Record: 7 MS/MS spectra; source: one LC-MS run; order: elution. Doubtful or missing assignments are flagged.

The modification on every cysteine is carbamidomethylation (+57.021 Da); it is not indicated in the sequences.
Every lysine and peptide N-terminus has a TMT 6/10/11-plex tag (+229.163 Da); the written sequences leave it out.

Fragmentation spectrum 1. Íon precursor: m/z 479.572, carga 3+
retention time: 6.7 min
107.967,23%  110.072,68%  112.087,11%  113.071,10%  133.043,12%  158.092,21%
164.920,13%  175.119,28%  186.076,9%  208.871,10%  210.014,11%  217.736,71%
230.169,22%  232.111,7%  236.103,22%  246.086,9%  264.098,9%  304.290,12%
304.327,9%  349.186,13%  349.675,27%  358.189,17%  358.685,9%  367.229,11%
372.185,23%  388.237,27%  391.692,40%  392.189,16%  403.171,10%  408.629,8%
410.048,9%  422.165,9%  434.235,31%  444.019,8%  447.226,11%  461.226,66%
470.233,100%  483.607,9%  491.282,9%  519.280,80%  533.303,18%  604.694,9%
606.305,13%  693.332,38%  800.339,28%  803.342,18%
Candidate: no reliable match
Neutral mass: 1435.694 Da

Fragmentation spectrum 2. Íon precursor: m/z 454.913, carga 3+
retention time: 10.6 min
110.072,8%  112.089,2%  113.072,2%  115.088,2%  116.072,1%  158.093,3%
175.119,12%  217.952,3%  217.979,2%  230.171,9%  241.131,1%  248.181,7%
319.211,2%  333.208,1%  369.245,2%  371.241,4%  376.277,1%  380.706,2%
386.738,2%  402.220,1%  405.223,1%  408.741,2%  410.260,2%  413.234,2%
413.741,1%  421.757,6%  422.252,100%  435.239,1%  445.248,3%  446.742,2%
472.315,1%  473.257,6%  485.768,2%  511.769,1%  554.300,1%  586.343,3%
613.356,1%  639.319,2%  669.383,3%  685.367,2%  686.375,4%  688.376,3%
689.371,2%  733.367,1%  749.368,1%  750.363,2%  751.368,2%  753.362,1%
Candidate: no peptide assigned
Neutral mass: 1361.717 Da

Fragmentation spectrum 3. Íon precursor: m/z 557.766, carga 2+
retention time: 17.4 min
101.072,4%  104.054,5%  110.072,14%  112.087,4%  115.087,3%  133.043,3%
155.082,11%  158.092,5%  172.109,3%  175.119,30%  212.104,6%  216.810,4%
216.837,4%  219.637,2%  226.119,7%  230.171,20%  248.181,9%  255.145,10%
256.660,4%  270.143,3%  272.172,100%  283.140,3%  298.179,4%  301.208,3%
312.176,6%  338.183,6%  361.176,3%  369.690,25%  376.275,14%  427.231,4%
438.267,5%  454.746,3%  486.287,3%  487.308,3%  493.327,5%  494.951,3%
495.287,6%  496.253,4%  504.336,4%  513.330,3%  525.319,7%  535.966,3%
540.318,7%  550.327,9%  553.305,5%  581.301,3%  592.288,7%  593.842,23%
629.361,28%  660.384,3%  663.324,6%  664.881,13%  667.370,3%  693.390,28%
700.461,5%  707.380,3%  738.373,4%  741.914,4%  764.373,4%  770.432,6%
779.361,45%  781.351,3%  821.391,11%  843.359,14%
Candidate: not identified
Neutral mass: 1113.517 Da

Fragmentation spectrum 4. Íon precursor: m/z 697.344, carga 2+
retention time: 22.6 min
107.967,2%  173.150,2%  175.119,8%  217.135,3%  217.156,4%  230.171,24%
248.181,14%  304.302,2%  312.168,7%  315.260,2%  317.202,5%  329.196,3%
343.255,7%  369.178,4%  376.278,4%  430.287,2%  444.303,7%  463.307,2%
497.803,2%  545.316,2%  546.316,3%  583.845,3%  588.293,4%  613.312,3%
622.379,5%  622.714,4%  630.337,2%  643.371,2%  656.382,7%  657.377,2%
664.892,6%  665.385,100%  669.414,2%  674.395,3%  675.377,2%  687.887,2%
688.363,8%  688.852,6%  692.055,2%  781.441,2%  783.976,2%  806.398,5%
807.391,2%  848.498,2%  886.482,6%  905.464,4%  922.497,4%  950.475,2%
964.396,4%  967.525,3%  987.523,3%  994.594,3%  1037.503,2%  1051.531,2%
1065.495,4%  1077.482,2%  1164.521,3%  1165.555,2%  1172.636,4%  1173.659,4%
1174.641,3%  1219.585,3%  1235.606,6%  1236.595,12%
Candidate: SLSCEVCPGR
Assignment confidence: good
Modifications: only the fixed ones; Backbone bonds with an ion: 6 of 9; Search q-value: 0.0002; Protein's organism: Rattus norvegicus; Neutral mass: 1392.673 Da
Peak assignments:
107.967,2%[n/a]  173.150,2%[n/a]  175.119,8%[y1]  217.135,3%[n/a]  217.156,4%[n/a]  230.171,24%[intact tag]
248.181,14%[n/a]  304.302,2%[n/a]  312.168,7%[y3-NH3]  315.260,2%[n/a]  317.202,5%[b1]  329.196,3%[y3]
343.255,7%[n/a]  369.178,4%[n/a]  376.278,4%[n/a]  430.287,2%[b2]  444.303,7%[n/a]  463.307,2%[n/a]
497.803,2%[n/a]  545.316,2%[n/a]  546.316,3%[n/a]  583.845,3%[n/a]  588.293,4%[y5]  613.312,3%[n/a]
622.379,5%[n/a]  622.714,4%[n/a]  630.337,2%[n/a]  643.371,2%[n/a]  656.382,7%[n/a]  657.377,2%[n/a]
664.892,6%[n/a]  665.385,100%[n/a]  669.414,2%[n/a]  674.395,3%[n/a]  675.377,2%[n/a]  687.887,2%[n/a]
688.363,8%[n/a]  688.852,6%[n/a]  692.055,2%[n/a]  781.441,2%[n/a]  783.976,2%[n/a]  806.398,5%[b5]
807.391,2%[n/a]  848.498,2%[n/a]  886.482,6%[n/a]  905.464,4%[b6]  922.497,4%[n/a]  950.475,2%[n/a]
964.396,4%[y8]  967.525,3%[n/a]  987.523,3%[n/a]  994.594,3%[n/a]  1037.503,2%[a7]  1051.531,2%[n/a]
1065.495,4%[b7]  1077.482,2%[y9]  1164.521,3%[n/a]  1165.555,2%[n/a]  1172.636,4%[n/a]  1173.659,4%[n/a]
1174.641,3%[n/a]  1219.585,3%[b9]  1235.606,6%[n/a]  1236.595,12%[n/a]

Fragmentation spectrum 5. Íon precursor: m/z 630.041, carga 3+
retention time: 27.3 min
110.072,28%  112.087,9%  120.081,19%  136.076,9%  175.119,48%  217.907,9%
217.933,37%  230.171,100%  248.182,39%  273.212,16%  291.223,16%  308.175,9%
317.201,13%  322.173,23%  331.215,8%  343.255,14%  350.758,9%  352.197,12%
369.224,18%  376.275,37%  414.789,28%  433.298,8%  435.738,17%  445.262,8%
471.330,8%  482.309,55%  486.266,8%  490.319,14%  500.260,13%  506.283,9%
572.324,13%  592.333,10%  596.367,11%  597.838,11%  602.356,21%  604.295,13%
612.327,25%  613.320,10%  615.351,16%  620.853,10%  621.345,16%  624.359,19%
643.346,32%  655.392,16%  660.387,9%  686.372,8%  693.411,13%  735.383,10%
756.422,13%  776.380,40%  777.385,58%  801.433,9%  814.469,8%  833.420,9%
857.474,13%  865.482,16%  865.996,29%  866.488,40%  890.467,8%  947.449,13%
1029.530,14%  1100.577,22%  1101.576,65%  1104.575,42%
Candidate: KIQINNSENTLR
Assignment confidence: good
Modifications: only the fixed ones; Backbone bonds with an ion: 6 of 11; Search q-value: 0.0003; Neutral mass: 1887.101 Da
Peak assignments:
110.072,28%[n/a]  112.087,9%[R-NH3 immonium]  120.081,19%[n/a]  136.076,9%[n/a]  175.119,48%[y1]  217.907,9%[n/a]
217.933,37%[n/a]  230.171,100%[intact tag]  248.182,39%[n/a]  273.212,16%[n/a]  291.223,16%[n/a]  308.175,9%[n/a]
317.201,13%[n/a]  322.173,23%[n/a]  331.215,8%[n/a]  343.255,14%[n/a]  350.758,9%[b2 2+]  352.197,12%[n/a]
369.224,18%[n/a]  376.275,37%[n/a]  414.789,28%[b3 2+]  433.298,8%[n/a]  435.738,17%[n/a]  445.262,8%[n/a]
471.330,8%[b4 2+]  482.309,55%[n/a]  486.266,8%[y4-NH3]  490.319,14%[n/a]  500.260,13%[n/a]  506.283,9%[n/a]
572.324,13%[n/a]  592.333,10%[n/a]  596.367,11%[n/a]  597.838,11%[n/a]  602.356,21%[n/a]  604.295,13%[n/a]
612.327,25%[n/a]  613.320,10%[n/a]  615.351,16%[n/a]  620.853,10%[n/a]  621.345,16%[n/a]  624.359,19%[p-NH3 3+]
643.346,32%[n/a]  655.392,16%[n/a]  660.387,9%[n/a]  686.372,8%[n/a]  693.411,13%[b8 2+]  735.383,10%[n/a]
756.422,13%[n/a]  776.380,40%[n/a]  777.385,58%[n/a]  801.433,9%[n/a]  814.469,8%[n/a]  833.420,9%[y7]
857.474,13%[n/a]  865.482,16%[n/a]  865.996,29%[n/a]  866.488,40%[n/a]  890.467,8%[n/a]  947.449,13%[y8]
1029.530,14%[n/a]  1100.577,22%[n/a]  1101.576,65%[n/a]  1104.575,42%[n/a]

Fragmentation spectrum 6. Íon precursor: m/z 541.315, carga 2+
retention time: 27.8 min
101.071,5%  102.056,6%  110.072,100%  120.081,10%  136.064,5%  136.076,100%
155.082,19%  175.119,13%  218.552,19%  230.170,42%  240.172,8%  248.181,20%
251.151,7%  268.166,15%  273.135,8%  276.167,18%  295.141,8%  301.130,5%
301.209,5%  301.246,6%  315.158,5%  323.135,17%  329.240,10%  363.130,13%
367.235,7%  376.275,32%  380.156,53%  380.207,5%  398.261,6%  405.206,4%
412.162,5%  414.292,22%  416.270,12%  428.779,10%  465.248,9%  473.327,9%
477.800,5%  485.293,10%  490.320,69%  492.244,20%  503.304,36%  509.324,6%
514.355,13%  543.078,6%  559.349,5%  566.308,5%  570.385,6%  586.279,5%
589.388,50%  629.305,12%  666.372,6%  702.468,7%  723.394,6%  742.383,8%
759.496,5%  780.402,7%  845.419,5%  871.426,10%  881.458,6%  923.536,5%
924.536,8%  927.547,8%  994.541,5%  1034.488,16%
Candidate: no peptide assigned
Neutral mass: 1080.615 Da
Some peaks fit a peptide that may have been co-isolated: VSSYGGTLHYELHSETR [z=4] - y1 175.119, y2 276.167, y3 405.206, b2 416.270, y4 492.244, b3 503.304, y6 742.383, y7 871.426, b7 881.458, b8 994.541, y8 1034.488

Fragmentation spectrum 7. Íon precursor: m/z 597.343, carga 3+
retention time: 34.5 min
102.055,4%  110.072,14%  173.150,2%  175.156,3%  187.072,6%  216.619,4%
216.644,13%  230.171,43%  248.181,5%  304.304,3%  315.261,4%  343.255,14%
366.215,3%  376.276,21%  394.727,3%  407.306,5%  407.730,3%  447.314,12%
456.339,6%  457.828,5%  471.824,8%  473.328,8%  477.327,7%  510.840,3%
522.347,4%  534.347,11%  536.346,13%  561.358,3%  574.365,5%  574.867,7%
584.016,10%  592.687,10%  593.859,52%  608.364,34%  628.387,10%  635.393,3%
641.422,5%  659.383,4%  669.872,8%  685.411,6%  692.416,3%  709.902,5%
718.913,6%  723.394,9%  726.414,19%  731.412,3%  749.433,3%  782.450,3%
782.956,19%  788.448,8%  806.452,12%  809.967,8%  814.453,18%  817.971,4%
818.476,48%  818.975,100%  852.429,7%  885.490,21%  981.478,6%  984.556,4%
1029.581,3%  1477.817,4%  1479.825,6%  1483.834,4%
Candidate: LEGVGEAVGGGTSAK
Assignment confidence: firm
Modifications: only the fixed ones; Backbone bonds with an ion: 12 of 14; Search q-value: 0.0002; Protein's organism: Rattus norvegicus; Neutral mass: 1789.007 Da
Peak assignments:
102.055,4%[E immonium]  110.072,14%[n/a]  173.150,2%[n/a]  175.156,3%[n/a]  187.072,6%[n/a]  216.619,4%[n/a]
216.644,13%[n/a]  230.171,43%[intact tag]  248.181,5%[n/a]  304.304,3%[n/a]  315.261,4%[a1]  343.255,14%[b1]
366.215,3%[y6-H2O 2+]  376.276,21%[y1]  394.727,3%[y7-H2O 2+]  407.306,5%[n/a]  407.730,3%[n/a]  447.314,12%[y2]
456.339,6%[n/a]  457.828,5%[n/a]  471.824,8%[n/a]  473.328,8%[n/a]  477.327,7%[n/a]  510.840,3%[n/a]
522.347,4%[n/a]  534.347,11%[y3]  536.346,13%[n/a]  561.358,3%[n/a]  574.365,5%[n/a]  574.867,7%[n/a]
584.016,10%[n/a]  592.687,10%[n/a]  593.859,52%[n/a]  608.364,34%[n/a]  628.387,10%[b4]  635.393,3%[y4]
641.422,5%[n/a]  659.383,4%[n/a]  669.872,8%[n/a]  685.411,6%[b5]  692.416,3%[y5]  709.902,5%[n/a]
718.913,6%[n/a]  723.394,9%[n/a]  726.414,19%[n/a]  731.412,3%[n/a]  749.433,3%[y6]  782.450,3%[n/a]
782.956,19%[n/a]  788.448,8%[y7-H2O]  806.452,12%[y7]  809.967,8%[n/a]  814.453,18%[b6]  817.971,4%[n/a]
818.476,48%[n/a]  818.975,100%[n/a]  852.429,7%[n/a]  885.490,21%[b7]  981.478,6%[n/a]  984.556,4%[b8]
1029.581,3%[n/a]  1477.817,4%[n/a]  1479.825,6%[n/a]  1483.834,4%[n/a]

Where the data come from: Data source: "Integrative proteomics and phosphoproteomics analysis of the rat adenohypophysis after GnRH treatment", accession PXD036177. Organism of origin: Rattus norvegicus. Sample details: material: adenohypophysis; multiplexed conditions: negative control and GnRH (gonadorelin) treated. Digestion protease: trypsin. Data were collected with HCD fragmentation on Q Exactive HF.